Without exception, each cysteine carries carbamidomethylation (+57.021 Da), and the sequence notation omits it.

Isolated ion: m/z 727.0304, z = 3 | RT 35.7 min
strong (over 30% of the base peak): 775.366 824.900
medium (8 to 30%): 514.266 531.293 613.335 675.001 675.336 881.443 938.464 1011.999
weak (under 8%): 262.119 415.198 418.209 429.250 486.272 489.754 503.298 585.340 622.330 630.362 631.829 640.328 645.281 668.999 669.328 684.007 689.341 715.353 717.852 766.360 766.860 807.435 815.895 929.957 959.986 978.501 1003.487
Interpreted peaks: int(FN) 262.119, b4 418.209, y9++ 489.754, a5 503.298, b5-NH3 514.266, b5 531.293, b6-NH3 613.335, b6 630.362, y13++ 631.829, y20+++ 675.001, y20+++ M+1 675.336, y14++ 689.341, y15++ 717.852, y16-H2O++ 766.360, y16-NH3++ 766.860, y16++ 775.366, y7 807.435, y17-H2O++ 815.895, y17++ 824.900, y18++ 881.443, y19-NH3++ 929.957, y19++ 938.464, y9 978.501, y20-NH3++ 1003.487, y20++ 1011.999
Ranking:
1. GVFNLVN(deam)GDGAGVGNPLSEHPK (good)
Chemical formula: C95H147N27O32; Precursor mass error: -0.5 ppm; Matched intensity: 94%; Bond coverage: 10 of 21; Species: Staphylococcus aureus

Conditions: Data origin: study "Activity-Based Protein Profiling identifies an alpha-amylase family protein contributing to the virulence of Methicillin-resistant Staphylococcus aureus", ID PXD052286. Source organism: Staphylococcus aureus. Conditions of this sample: strain: USA300 JE2; material: cells; medium: tryptic soy agar with 100 mM MgCl2; time: 24 h growth; extract: streptavidin enrichment of probe-labelled proteins. Proteolytic enzyme: trypsin. Instrument = LTQ Orbitrap; fragmentation = CID.